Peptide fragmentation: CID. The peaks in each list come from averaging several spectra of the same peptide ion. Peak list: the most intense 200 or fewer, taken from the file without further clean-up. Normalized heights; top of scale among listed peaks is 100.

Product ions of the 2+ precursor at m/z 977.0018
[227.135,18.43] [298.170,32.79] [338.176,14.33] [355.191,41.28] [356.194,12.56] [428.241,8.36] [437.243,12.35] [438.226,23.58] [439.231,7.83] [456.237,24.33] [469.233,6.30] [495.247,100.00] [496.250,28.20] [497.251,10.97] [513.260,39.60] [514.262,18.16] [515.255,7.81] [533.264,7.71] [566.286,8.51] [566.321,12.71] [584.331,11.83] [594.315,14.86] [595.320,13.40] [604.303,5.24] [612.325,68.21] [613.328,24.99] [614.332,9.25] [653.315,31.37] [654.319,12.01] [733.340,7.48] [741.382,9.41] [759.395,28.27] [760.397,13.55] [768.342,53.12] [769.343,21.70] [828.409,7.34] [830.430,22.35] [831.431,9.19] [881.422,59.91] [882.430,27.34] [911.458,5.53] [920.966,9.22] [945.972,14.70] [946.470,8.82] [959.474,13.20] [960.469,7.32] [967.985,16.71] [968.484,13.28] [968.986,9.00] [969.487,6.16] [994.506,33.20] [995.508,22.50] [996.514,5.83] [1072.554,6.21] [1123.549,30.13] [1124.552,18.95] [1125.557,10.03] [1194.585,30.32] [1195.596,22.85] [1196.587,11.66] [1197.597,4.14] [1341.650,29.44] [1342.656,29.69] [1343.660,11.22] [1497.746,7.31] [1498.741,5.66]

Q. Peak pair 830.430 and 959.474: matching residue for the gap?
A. The gap is 129.044, which matches glutamate (E), residue mass 129.043.

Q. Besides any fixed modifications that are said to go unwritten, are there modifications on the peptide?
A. Yes. To report: acetylation on the N-terminus.

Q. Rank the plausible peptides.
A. (ac)-ALAGTGVFAEILDSEVYR (confidence 99%)

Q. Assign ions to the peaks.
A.
  227.135 b(2)
  298.170 b(3)
  338.176 y(2)
  355.191 b(4)
  356.194 b(4) 13C
  428.241 a(5)
  437.243 y(3)
  438.226 b(5)-H2O
  439.231 b(5)-H2O 13C
  456.237 b(5)
  495.247 b(6)-H2O
  496.250 b(6)-H2O 13C
  497.251 b(6)-H2O 13C2
  513.260 b(6)
  514.262 b(6) 13C
  566.286 y(4)
  584.331 a(7)
  594.315 b(7)-H2O
  612.325 b(7)
  613.328 b(7) 13C
  614.332 b(7) 13C2
  653.315 y(5)
  654.319 y(5) 13C
  741.382 b(8)-H2O
  759.395 b(8)
  760.397 b(8) 13C
  768.342 y(6)
  769.343 y(6) 13C
  828.409 y(15) 2+
  830.430 b(9)
  831.431 b(9) 13C
  881.422 y(7)
  882.430 y(7) 13C
  911.458 y(17)-H2O 2+
  959.474 b(10)
  960.469 b(10) 13C
  967.985 p-H2O 2+
  968.484 p-H2O 2+ 13C
  968.986 p-H2O 2+ 13C2
  969.487 p-H2O 2+ 13C3
  994.506 y(8)
  995.508 y(8) 13C
  996.514 y(8) 13C2
  1072.554 b(11)
  1123.549 y(9)
  1124.552 y(9) 13C
  1125.557 y(9) 13C2
  1194.585 y(10)
  1195.596 y(10) 13C
  1196.587 y(10) 13C2
  1197.597 y(10) 13C3
  1341.650 y(11)
  1342.656 y(11) 13C
  1343.660 y(11) 13C2
  1497.746 y(13)
  1498.741 y(13) 13C

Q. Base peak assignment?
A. m/z 495.247 is b(6)-H2O: the first 6 residues (ALAGTG), charge 1+ after loss of water.